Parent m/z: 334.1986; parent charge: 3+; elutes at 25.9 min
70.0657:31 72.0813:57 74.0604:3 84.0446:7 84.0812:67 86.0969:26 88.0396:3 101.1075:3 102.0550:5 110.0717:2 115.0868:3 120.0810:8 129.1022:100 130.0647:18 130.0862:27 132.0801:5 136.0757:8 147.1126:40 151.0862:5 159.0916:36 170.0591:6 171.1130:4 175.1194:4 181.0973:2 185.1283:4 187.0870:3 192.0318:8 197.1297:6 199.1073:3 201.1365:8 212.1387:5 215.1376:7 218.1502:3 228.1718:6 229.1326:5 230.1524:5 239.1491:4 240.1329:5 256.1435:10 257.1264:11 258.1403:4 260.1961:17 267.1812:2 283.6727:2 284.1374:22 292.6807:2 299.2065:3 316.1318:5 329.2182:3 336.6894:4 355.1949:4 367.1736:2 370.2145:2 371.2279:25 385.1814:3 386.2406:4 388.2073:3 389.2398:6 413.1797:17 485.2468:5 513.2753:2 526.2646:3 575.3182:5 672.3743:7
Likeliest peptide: VKTPWELK
Estimated confidence: firm
Modified residues: none
Chemical formula: C48H77N11O12
Calculated monoisotopic mass: 999.5753 Da
Precursor error: -1.3 ppm
Bonds covered: 6 of 7
Neutral mass: 999.574 Da
Stretches of unproven order: V1-K2
What each peak is: 129.1022 [y1-H2O], 84.0812 [immonium K-NH3], 72.0813 [immonium V], 147.1126 [y1], 159.0916 [immonium W], 70.0657 [immonium P], 130.0862 [y1-NH3], 86.0969 [immonium L/I], 371.2279 [y3-H2O], 284.1374 [internal PW], 260.1961 [y2], 413.1797 [internal PWE], 256.1435 [internal PW-CO], 672.3743 [y5], 84.0446 [immonium E-H2O], 228.1718 [b2], 389.2398 [y3], 575.3182 [y4], 102.0550 [immonium E], 316.1318 [internal WE], 171.1130 [internal TP-CO], 336.6894 [y5^2+], 329.2182 [b3], 101.1075 [immonium K], 526.2646 [internal PWEL], 74.0604 [y1^2+], 199.1073 [internal TP], 181.0973 [internal TP-H2O]

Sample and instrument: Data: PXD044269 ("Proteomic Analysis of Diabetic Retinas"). The analysed material came from Mus musculus. Experimental condition: strain: C57BL/6J; material: retina; extract: global proteome (no glycan enrichment). Protease for the digest: trypsin. MS2 spectra: HCD, acquired on LTQ Orbitrap Velos.